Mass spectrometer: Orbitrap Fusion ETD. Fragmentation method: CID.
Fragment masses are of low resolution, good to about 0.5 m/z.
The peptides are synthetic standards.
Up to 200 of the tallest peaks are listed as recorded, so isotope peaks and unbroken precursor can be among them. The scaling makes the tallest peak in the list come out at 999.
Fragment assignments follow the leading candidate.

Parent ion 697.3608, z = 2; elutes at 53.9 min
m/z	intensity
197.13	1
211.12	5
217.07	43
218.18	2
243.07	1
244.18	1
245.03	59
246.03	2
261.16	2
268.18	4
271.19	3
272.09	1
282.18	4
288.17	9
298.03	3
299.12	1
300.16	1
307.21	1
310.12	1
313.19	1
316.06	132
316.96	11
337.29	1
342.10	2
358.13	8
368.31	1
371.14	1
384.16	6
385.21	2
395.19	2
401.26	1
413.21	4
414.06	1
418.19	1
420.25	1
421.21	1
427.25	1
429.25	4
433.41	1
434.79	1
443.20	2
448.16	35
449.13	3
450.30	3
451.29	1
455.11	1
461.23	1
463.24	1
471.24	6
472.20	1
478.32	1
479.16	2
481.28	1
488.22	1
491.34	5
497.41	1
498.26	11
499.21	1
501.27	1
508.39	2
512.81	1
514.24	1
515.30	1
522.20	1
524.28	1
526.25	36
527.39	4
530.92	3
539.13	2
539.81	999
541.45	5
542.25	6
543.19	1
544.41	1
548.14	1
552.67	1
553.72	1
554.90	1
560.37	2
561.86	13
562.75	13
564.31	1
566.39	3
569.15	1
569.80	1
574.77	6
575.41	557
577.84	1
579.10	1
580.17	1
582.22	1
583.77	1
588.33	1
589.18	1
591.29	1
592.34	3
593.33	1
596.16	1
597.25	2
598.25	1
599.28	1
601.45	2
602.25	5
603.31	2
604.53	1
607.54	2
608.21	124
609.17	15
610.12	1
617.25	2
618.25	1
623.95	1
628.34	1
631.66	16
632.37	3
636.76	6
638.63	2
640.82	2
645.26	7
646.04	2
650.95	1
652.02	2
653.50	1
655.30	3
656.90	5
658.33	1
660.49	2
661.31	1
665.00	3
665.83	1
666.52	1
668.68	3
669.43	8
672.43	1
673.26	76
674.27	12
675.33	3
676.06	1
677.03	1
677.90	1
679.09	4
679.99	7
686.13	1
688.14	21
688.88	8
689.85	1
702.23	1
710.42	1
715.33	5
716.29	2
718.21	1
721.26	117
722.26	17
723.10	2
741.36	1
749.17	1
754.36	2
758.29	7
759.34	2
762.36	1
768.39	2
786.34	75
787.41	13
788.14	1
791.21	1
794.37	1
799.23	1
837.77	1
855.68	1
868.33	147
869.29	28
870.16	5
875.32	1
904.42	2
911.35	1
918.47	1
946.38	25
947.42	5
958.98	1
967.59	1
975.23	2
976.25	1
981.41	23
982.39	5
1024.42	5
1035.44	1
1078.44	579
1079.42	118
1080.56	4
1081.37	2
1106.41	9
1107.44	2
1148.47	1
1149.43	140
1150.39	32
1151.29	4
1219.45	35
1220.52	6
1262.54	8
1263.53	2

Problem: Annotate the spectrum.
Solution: 448.16: y3 +C[Carbamidomethyl]LR, 608.21: y4 +C[Carbamidomethyl], 721.26: y5 +L, 868.33: y6 +F, 981.41: y7 +L, 1078.44: y8 +P, 539.81: y8 2+, 1149.43: y9 +A, 575.41: y9 2+, 245.03: b2 +ML, 316.06: b3 +A, 526.25: b5 +PL, 673.26: b6 +F, 786.34: b7 +L, 946.38: b8 +C[Carbamidomethyl], 1219.45: b10 +C[Carbamidomethyl]L, 217.07: a2, 688.14: precursor-H2O 2+, 449.13: y3 isotope, 527.39: b5 isotope, 609.17: y4 isotope, 674.27: b6 isotope, 722.26: y5 isotope, 787.41: b7 isotope, 869.29: y6 isotope, 947.42: b8 isotope, 982.39: y7 isotope, 1079.42: y8 isotope, 1150.39: y9 isotope, 1220.52: b10 isotope

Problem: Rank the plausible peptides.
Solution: MLAPLFLC[Carbamidomethyl]C[Carbamidomethyl]LR
Match probability: 99%
Lower-ranked matches: n/a